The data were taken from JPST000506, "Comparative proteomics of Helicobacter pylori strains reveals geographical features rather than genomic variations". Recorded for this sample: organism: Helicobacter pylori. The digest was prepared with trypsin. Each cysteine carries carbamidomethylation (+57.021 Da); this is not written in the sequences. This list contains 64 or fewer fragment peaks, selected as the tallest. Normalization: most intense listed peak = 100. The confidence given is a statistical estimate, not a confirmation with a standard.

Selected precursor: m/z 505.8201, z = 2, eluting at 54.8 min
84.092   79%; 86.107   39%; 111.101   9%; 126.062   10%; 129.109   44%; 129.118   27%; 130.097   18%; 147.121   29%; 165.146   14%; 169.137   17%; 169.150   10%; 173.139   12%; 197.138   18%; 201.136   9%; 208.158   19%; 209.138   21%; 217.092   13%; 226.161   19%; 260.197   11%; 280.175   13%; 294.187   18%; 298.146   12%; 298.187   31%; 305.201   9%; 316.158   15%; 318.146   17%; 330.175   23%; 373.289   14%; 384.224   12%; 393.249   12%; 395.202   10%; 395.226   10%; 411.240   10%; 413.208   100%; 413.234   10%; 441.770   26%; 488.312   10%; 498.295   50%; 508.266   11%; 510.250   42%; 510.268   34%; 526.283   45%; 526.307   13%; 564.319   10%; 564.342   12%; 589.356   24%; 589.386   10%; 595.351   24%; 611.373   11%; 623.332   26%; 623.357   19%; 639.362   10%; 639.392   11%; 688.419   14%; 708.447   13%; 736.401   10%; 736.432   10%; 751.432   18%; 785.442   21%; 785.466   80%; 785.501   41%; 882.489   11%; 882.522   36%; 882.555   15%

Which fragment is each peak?
260.197 = y2, 488.312 = y4, 589.356 = y5, 688.419 = y6, 785.466 = y7, 393.249 = y7^2, 882.522 = y8, 441.770 = y8^2, 751.432 = b7, 305.201 = b3-18

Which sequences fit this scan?
KPPVTDLIK (0.99)